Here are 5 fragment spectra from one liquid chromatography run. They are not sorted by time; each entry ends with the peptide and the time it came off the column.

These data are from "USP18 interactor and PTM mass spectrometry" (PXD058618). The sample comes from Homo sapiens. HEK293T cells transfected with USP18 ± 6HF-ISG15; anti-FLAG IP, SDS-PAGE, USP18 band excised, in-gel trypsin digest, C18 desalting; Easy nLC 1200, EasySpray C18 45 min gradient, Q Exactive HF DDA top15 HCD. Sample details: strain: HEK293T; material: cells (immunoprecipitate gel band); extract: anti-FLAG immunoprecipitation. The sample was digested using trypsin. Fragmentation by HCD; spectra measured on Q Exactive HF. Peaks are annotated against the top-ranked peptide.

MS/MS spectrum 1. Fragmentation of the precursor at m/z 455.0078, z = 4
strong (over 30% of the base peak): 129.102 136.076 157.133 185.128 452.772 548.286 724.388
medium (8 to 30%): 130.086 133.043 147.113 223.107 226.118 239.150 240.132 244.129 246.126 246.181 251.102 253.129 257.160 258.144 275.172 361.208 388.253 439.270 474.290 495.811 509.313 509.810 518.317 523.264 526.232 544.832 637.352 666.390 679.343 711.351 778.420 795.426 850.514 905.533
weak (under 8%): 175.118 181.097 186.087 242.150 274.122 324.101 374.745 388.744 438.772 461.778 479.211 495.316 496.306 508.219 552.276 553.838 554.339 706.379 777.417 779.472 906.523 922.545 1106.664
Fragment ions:
y1: 147.113
y2: 275.172
y3: 388.253
y4: 548.286
y5: 711.351
b2: 257.160
b8: 922.545
b8++: 461.778
b9++: 518.317
b10: 1106.664
b10++: 553.838
y1-H2O: 129.102
y1-NH3: 130.086
y2-NH3: 258.144
b2-H2O: 239.150
b2-NH3: 240.132
b7-NH3++: 388.744
b8-NH3: 905.533
b8-H2O++: 452.772
b9-H2O++: 509.313
b9-NH3++: 509.810
b10-H2O++: 544.832
b12-H2O++: 706.379
internal LA-CO: 157.133
internal LA: 185.128
internal LQ: 242.150
internal C[Carbamidomethyl]L-CO: 246.126
internal C[Carbamidomethyl]L: 274.122
internal YC[Carbamidomethyl]: 324.101
internal LAYC[Carbamidomethyl]: 508.219
imm(C(cam)): 133.043
imm(Y): 136.076
b10++ iso1: 554.339
Top hit: QKAVRPLELAYC[Carbamidomethyl]LQK
Reliability: 99%
RT (min): 16.9

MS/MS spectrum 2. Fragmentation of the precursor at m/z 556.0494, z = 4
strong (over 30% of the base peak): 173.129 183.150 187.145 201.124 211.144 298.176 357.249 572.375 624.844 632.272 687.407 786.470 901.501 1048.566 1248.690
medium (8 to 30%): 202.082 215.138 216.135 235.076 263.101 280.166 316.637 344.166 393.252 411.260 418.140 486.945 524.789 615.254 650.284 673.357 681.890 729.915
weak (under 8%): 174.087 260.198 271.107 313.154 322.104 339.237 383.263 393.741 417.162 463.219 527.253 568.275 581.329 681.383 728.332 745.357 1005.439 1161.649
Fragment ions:
y2: 260.198
y3: 357.249
y5: 572.375
y6: 687.407
y7: 786.470
y7++: 393.741
y8: 901.501
y9: 1048.566
y9++: 524.789
y10: 1161.649
y10++: 581.329
y11: 1248.690
y11++: 624.844
y12++: 681.383
y13++: 729.915
y13+++: 486.945
b2: 202.082
b6: 650.284
y3-H2O: 339.237
b3-H2O: 271.107
b4-H2O: 418.140
b6-H2O: 632.272
b7-H2O: 745.357
a2: 174.087
internal LS-CO: 173.129
internal LP-CO: 183.150
internal LT-CO: 187.145
internal LS: 201.124
internal LP: 211.144
internal LT: 215.138
internal SK: 216.135
internal SM[Oxidation]: 235.076
internal FD: 263.101
internal PLS-H2O: 280.166
internal PLS: 298.176
internal SSM[Oxidation]: 322.104
internal LPLS: 411.260
internal DVDS: 417.162
internal SLFD: 463.219
internal PLSLFD: 673.357
y12++ iso1: 681.890
Top hit: NSSM[Oxidation]LTLPLSLFDVDSKPLK
Reliability: 99%
RT (min): 27.6

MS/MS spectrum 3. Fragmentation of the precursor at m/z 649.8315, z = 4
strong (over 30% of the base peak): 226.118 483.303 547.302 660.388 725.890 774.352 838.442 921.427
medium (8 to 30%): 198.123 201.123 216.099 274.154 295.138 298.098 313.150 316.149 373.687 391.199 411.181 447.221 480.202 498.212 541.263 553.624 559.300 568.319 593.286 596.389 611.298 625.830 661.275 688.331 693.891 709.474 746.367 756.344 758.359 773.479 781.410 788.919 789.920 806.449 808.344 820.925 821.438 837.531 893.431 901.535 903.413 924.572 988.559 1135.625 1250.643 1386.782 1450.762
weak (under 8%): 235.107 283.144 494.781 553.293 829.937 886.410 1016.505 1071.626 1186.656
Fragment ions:
y4: 547.302
y4++: 274.154
y5: 660.388
y6: 773.479
y7: 901.535
y8: 988.559
y8++: 494.781
y9: 1135.625
y9++: 568.319
y10: 1250.643
y10++: 625.830
y12: 1450.762
y12++: 725.890
y13++: 789.920
y14++: 838.442
y14+++: 559.300
b3: 411.181
b4: 498.212
b5: 611.298
b6: 774.352
b7: 921.427
y4-CH4SO: 483.303
y5-CH4SO: 596.389
y6-CH4SO: 709.474
y7-CH4SO: 837.531
y9-CH4SO: 1071.626
y10-CH4SO: 1186.656
y12-CH4SO++: 693.891
y13-NH3++: 781.410
y14-CH4SO++: 806.449
y14-NH3++: 829.937
b4-H2O: 480.202
b5-H2O: 593.286
b6-H2O: 756.344
b7-H2O: 903.413
b17-H2O++: 1016.505
a6: 746.367
a7: 893.431
internal PQ-CO: 198.123
internal SL: 201.123
internal QS: 216.099
internal PQ: 226.118
internal FS: 235.107
internal PQS-H2O: 295.138
internal C[Carbamidomethyl]H: 298.098
internal PQS: 313.150
internal SLD: 316.149
internal PQSLD: 541.263
internal PQSLDF: 688.331
Top hit: IC[Carbamidomethyl]HSLYFPQSLDFSQILPM[Oxidation]KR
Reliability: 99%
RT (min): 25.2

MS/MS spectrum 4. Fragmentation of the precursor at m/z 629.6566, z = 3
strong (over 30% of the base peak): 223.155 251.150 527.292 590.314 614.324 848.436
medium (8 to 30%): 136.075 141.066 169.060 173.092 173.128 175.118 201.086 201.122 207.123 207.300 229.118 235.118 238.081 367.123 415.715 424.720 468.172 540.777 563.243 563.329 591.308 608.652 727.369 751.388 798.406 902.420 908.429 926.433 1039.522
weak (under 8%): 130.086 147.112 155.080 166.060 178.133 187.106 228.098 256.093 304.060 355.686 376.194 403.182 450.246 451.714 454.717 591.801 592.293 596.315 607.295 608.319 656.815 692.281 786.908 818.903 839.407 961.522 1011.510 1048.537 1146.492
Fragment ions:
y1: 175.118
y5: 527.292
y6: 614.324
y7: 751.388
y7++: 376.194
y8: 848.436
y8++: 424.720
y9: 961.522
y15++: 818.903
b2: 251.150
b4: 450.246
b5: 563.329
b6++: 355.686
b7: 839.407
b8: 926.433
b9: 1039.522
y6-H2O: 596.315
y8-H2O++: 415.715
y15-CH4SO++: 786.908
b8-H2O: 908.429
b8-H2O++: 454.717
a2: 223.155
prec-CH4SO+++: 608.319
internal PG: 155.080
internal SI-CO: 173.128
internal SI: 201.122
internal PH-CO: 207.123
internal PH: 235.118
prec-CH4SO+++ iso1: 608.652
Top hit: HLAQLM[Oxidation]ESIPHSPGPTR
Reliability: 99%
RT (min): 13.6

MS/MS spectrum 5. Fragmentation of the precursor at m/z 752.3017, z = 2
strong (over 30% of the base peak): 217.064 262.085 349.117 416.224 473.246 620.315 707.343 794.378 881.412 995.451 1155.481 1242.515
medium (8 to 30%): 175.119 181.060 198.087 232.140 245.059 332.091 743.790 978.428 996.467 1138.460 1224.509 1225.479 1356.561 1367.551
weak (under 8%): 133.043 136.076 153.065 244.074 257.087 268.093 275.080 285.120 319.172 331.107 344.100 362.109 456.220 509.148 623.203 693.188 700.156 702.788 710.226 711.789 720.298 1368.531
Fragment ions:
y1: 175.119
y2: 232.140
y3: 319.172
y4: 416.224
y5: 473.246
y6: 620.315
y7: 707.343
y8: 794.378
y9: 881.412
y10: 995.451
y11: 1155.481
y12: 1242.515
y13: 1356.561
b2: 262.085
b3: 349.117
b4: 509.148
b6: 710.226
y5-NH3: 456.220
y10-NH3: 978.428
y11-NH3: 1138.460
y12-H2O: 1224.509
y12-NH3: 1225.479
b2-CH4SO: 198.087
b2-H2O: 244.074
b2-NH3: 245.059
b3-CH4SO: 285.120
b3-H2O: 331.107
b3-NH3: 332.091
prec-CH4SO++: 720.298
prec-NH3++: 743.790
internal C[Carbamidomethyl]N: 275.080
internal NSC[Carbamidomethyl]-H2O: 344.100
internal NSC[Carbamidomethyl]: 362.109
imm(C(cam)): 133.043
Top hit: M[Oxidation]NSC[Carbamidomethyl]NSSSFGPSGR
Reliability: 99%
RT (min): 10.1